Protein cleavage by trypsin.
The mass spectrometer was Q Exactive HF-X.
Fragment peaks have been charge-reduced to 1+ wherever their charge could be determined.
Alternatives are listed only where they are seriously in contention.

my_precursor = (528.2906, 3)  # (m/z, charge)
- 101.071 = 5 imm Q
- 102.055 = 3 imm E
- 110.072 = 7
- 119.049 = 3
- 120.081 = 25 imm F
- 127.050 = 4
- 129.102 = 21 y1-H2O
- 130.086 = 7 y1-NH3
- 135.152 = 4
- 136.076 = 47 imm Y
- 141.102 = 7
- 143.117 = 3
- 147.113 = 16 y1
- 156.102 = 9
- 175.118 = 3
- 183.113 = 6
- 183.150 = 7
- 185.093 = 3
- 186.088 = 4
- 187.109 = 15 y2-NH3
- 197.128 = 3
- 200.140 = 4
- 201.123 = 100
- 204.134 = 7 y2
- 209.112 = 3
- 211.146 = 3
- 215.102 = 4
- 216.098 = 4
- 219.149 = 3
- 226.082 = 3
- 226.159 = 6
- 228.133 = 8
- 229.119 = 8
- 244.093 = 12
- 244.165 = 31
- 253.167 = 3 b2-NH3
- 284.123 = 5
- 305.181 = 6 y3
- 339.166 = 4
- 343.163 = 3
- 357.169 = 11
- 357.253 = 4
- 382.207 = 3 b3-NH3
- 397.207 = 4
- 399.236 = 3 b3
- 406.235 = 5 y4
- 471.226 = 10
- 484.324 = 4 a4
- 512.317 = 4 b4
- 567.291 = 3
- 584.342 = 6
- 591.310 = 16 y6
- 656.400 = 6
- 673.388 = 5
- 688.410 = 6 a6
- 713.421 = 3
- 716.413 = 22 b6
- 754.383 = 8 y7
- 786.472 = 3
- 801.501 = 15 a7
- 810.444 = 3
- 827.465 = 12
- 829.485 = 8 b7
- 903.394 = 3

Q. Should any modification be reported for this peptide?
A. None.

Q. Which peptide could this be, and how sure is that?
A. LREIFGLYGQTTGK (high, 99%)

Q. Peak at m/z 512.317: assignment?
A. The ion at m/z 512.317 is b4, corresponding to the first 4 residues (LREI), charge 1+.